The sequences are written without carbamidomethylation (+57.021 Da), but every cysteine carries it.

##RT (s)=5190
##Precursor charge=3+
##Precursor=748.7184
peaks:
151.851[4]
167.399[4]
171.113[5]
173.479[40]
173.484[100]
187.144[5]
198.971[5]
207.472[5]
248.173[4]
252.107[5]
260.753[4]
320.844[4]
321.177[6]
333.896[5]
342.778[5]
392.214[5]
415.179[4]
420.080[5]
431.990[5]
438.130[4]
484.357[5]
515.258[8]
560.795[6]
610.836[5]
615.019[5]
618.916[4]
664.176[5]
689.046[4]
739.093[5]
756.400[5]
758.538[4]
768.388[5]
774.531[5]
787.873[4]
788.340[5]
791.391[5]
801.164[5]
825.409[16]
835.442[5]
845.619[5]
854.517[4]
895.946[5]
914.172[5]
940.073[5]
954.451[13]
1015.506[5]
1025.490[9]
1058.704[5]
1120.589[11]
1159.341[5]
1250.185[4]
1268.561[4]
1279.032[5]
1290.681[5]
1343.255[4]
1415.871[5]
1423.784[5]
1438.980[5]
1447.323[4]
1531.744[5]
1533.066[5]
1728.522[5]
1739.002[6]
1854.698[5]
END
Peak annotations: 321.177: y3; 392.214: y4; 768.388: y7; 825.409: y8; 954.451: y9; 1025.490: y10; 1015.506: y19(2+); 1120.589: b10; 560.795: b10(2+); 187.144: a2
Putative peptide: LTTLN(deam)GKDYLVAEGYNVASSK (confidence 80%)
Precursor neutral mass: 2243.133 Da

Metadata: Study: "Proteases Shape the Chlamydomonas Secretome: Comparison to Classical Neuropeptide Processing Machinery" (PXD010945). Source organism: Chlamydomonas reinhardtii. Experimental condition: material: soluble secretome of mating gametes; extract: SDS-PAGE gel slice, tryptic digest. Protease used: trypsin. Mass spectrometer: Orbitrap Fusion. Fragmentation method: HCD.